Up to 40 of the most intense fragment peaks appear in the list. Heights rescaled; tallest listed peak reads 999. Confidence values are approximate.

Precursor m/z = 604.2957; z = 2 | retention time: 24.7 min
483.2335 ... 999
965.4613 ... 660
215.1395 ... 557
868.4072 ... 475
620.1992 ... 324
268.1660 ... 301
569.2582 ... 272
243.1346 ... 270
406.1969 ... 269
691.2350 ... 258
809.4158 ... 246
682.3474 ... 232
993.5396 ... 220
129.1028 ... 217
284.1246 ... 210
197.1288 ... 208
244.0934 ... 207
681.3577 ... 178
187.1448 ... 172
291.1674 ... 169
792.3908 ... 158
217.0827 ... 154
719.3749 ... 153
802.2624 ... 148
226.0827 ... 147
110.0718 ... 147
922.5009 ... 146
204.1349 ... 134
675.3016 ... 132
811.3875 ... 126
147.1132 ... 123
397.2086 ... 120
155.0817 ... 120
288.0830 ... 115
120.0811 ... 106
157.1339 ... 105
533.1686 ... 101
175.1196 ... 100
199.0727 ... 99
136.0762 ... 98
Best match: IEPGELYN[+0.9840]GSK
How sure: 99%
Share of listed intensity explained: 56%
Order not fixed by the main ion series: I1-E2, G9-S10
Fragment assignments: 129.10: y1-H2O+; 136.08: imm. Y; 147.11: y1+; 155.08: int(PG); 215.14: a2+; 243.13: b2+; 284.12: int(EPG); 291.17: y3+; 397.21: b4+; 406.20: y4+; 483.23: y9++; 569.26: y5+; 675.30: int(PGELYN[+0.9840]); 682.35: y6+; 811.39: y7+; 868.41: y8+; 965.46: y9+

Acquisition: The sample was digested using trypsin. Note that the data were acquired on Orbitrap Fusion Lumos with HCD fragmentation.